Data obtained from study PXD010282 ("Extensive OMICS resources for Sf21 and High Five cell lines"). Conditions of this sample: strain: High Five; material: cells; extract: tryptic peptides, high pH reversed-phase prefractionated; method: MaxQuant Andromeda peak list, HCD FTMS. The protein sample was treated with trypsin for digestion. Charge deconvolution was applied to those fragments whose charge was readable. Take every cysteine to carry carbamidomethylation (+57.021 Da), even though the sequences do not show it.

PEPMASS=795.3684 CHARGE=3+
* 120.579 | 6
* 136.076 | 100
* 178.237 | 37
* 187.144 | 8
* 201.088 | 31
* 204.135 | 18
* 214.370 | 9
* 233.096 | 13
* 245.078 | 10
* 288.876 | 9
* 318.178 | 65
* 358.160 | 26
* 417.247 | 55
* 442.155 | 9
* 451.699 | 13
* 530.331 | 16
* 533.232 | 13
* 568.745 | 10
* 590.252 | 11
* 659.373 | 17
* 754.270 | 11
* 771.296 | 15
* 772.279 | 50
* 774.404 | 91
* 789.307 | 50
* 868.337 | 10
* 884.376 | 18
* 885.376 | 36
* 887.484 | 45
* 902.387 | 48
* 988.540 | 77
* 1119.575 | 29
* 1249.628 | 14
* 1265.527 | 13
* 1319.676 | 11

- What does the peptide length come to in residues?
  The peptide is 21 residues long.

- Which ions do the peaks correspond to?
  204.14 y2 +GK; 318.18 y3 +N; 417.25 y4 +V; 530.33 y5 +I; 659.37 y6 +E; 774.40 y7 +D; 887.48 y8 +I; 988.54 y9 +T; 1119.58 y10 +M; 789.31 b7; 902.39 b8 +L; 1265.53 b11 +YAE; 442.16 b4-NH3; 771.30 b7-H2O; 772.28 b7-NH3; 884.38 b8-H2O; 201.09 int(AE); 233.10 int(MT); 245.08 int(DE); 358.16 int(IDE); 136.08 immonium Y

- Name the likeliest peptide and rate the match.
  QTNDSNELYAEMTIDEIVNGK, probability 0.99

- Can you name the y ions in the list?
  y2, y3, y4, y5, y6, y7, y8, y9 and y10.

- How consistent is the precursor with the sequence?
  The m/z calculates to 795.3689, so the error is -0.7 ppm.

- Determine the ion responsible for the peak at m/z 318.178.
  m/z 318.178 is labelled y3, which refers to the last 3 residues (NGK), charge 1+.

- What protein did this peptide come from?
  Glutamate--cysteine ligase (LOC113492726, A0A7E5VCZ2, Trichoplusia ni), residues 530 to 550.